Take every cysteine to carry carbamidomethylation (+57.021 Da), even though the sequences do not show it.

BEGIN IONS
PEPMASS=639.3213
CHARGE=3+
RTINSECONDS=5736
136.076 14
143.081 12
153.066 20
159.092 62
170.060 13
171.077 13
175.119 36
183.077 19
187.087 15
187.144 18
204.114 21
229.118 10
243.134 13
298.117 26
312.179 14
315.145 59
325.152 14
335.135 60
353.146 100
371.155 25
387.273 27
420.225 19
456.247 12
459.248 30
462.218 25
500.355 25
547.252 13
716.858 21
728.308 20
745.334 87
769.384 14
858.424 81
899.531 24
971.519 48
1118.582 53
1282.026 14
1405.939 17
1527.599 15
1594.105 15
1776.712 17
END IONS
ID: (-17.03)-QASTIWQFLLGNDFHR
Estimated confidence: 99%
Formula: C89H126N24O24; Mass error: +2.3 ppm; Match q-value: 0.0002; Order taken from the database: Q1-A2, S3-T4, W6-Q7, G11-D13
Fragment ions: 159.092: imm(W); 175.119: y1; 183.077: b2; 312.179: y2; 315.145: internal WQ; 353.146: b4-H2O; 371.155: b4; 459.248: y3; 462.218: internal WQF; 716.858: y11^2+; 728.308: y6-NH3; 745.334: y6; 858.424: y7; 971.519: y8; 1118.582: y9

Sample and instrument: Proteins were cut into peptides with trypsin. Dissociation method: HCD.